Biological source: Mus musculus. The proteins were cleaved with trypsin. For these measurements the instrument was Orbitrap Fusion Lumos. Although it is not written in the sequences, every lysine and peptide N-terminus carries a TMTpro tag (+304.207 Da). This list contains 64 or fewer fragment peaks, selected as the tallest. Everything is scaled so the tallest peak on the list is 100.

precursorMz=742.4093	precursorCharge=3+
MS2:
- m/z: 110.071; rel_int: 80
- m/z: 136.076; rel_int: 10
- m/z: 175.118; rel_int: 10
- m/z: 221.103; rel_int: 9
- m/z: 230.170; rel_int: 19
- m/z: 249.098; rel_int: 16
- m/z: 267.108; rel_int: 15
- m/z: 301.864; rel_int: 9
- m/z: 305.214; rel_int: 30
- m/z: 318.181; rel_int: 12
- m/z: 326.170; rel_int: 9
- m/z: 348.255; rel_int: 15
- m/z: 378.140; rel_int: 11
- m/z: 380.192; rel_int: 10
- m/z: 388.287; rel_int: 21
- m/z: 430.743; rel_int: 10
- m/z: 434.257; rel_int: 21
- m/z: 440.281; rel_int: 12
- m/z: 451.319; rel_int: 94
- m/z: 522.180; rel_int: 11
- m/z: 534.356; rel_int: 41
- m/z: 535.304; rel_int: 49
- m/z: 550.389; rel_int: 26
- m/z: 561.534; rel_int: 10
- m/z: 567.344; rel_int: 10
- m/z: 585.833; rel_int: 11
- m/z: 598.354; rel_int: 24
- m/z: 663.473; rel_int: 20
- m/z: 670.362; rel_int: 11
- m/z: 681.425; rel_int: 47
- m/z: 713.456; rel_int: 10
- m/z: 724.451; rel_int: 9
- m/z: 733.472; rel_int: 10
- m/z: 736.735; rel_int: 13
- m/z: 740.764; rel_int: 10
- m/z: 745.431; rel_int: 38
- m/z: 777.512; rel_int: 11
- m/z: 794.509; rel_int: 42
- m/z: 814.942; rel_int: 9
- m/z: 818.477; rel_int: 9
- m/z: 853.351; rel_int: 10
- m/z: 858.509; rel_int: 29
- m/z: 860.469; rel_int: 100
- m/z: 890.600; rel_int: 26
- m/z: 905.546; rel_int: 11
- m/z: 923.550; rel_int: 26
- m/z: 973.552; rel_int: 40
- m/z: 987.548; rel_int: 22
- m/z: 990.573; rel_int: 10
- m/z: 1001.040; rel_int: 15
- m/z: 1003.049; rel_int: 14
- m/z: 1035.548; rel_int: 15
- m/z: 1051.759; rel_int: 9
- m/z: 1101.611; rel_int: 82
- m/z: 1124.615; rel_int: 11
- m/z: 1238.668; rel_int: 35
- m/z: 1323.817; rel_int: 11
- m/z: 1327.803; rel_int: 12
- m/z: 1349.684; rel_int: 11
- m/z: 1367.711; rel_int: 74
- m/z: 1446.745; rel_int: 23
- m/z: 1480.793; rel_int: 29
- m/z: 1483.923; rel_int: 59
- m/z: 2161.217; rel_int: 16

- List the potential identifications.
  ETPLDLQHELFM(+15.99)K (99%)

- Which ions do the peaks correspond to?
  860.469 -> b5, 451.319 -> y1, 1101.611 -> b7, 110.071 -> imm H, 1367.711 -> b9, 535.304 -> b2, 681.425 -> y3-CH4SO, 794.509 -> y4-CH4SO, 534.356 -> y2-CH4SO, 973.552 -> b6, 1238.668 -> b8, 305.214 -> whole tag, 1480.793 -> b10, 858.509 -> y4, 923.550 -> y5-CH4SO, 598.354 -> y2, 987.548 -> y5, 434.257 -> b1, 249.098 -> internal HE-H2O, 267.108 -> internal HE, 736.735 -> precursor-NH3+++, 1124.615 -> y6, 380.192 -> internal HEL, 326.170 -> internal PLD